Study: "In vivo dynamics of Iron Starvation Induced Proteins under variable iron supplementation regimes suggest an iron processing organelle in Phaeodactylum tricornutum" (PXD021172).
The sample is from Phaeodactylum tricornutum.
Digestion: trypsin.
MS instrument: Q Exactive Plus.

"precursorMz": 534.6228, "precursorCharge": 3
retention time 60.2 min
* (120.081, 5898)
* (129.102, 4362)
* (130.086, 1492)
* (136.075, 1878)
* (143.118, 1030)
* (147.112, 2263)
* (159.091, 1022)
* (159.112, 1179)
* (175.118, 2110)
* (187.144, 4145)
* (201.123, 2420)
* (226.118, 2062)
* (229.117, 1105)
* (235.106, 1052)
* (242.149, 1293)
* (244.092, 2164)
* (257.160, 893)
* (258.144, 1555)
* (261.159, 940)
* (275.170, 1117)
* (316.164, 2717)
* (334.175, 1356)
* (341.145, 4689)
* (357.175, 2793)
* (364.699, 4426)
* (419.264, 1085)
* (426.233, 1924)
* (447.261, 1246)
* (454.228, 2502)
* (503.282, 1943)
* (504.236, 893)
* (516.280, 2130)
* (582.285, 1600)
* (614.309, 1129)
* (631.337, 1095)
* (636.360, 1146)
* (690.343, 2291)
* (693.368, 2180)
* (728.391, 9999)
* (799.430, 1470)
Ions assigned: [(728.391, "y6"), (120.081, "F immonium"), (341.145, "int(PQD)"), (364.699, "y6++"), (129.102, "y1-H2O"), (357.175, "int(LQD)"), (316.164, "b3-H2O"), (454.228, "int(PQDI)"), (201.123, "int(DL-CO)"), (690.343, "b6"), (147.112, "y1"), (244.092, "int(QD)"), (226.118, "int(PQ)"), (503.282, "y4"), (582.285, "int(PQDIQ)"), (258.144, "y2-NH3"), (130.086, "y1-NH3"), (799.430, "y7"), (334.175, "b3"), (242.149, "int(LQ)"), (447.261, "b4"), (159.112, "a2"), (614.309, "y5-NH3"), (275.170, "y2"), (229.117, "int(DL)"), (631.337, "y5"), (419.264, "a4"), (235.106, "int(SF)"), (261.159, "int(FL)"), (257.160, "y2-H2O")]
Putative IDs:
1. VSFLQDLAPQDIQK, 99%
Mods: none
Calculated mass: 1600.8461 Da
Intensity explained: 79%
Bond coverage: 9 of 13
From protein: Cyclic nucleotide-binding domain-containing protein (PTTT1_LOCUS46692, A0A8J9SDY8)
Organism: Phaeodactylum tricornutum
Stretches of unproven order: V1-F3, Q5-D6, D11-I12